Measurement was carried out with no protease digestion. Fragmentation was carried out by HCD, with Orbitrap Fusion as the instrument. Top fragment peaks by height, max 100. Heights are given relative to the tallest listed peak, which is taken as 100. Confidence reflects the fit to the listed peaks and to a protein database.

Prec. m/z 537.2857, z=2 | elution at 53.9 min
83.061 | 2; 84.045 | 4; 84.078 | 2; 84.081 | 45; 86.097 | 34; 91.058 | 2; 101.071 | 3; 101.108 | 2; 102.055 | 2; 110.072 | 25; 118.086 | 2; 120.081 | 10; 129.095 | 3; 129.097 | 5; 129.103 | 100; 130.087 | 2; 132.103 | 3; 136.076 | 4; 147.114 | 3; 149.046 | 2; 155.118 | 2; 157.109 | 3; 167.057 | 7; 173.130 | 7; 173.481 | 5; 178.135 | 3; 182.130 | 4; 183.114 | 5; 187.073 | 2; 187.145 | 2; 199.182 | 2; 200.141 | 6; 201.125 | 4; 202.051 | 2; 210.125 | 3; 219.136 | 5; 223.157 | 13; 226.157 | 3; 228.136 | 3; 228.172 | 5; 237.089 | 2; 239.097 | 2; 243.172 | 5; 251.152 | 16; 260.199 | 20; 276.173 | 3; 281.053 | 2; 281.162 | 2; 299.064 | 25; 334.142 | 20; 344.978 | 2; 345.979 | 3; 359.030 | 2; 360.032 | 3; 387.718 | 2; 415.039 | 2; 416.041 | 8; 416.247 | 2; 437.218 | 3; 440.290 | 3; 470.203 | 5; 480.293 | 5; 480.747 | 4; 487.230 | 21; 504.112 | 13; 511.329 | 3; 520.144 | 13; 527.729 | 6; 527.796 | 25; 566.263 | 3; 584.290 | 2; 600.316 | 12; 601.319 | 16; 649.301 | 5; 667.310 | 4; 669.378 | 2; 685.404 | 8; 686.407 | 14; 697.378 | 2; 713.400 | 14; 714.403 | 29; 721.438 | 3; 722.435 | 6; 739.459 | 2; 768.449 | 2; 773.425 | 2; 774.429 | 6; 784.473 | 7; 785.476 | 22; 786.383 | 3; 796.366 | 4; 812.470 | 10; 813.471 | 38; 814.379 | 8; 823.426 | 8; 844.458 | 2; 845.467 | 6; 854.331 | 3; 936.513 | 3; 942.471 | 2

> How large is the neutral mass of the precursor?
1072.557 Da, where the mass equals 2 times (m/z − 1.00728).

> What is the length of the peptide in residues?
9 residues in total.

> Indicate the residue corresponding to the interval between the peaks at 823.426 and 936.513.
Difference 113.087, in line with leucine or isoleucine (L/I) (residue mass 113.084).

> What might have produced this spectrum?
HLGEETFKL
Chance of being right: 0.99

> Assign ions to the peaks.
y1	132.103
y2	260.199
y7	823.426
y8	936.513
b2	251.152
b4	437.218
b5	566.263
b6	667.310
b7	814.379
b8	942.471
y2-NH3	243.172
b6-H2O	649.301
b7-H2O	796.366
a2	223.157
a7	786.383
immonium E-H2O	84.045
immonium K-NH3	84.081
immonium L/I	86.097
immonium K	101.108
immonium E	102.055
immonium H	110.072
immonium F	120.081
Probable co-eluting peptide: RQSDLLVKL, charge 2, m/z 536.33; its peaks: b4 487.230, b5 600.316, b6 713.400, b7 812.470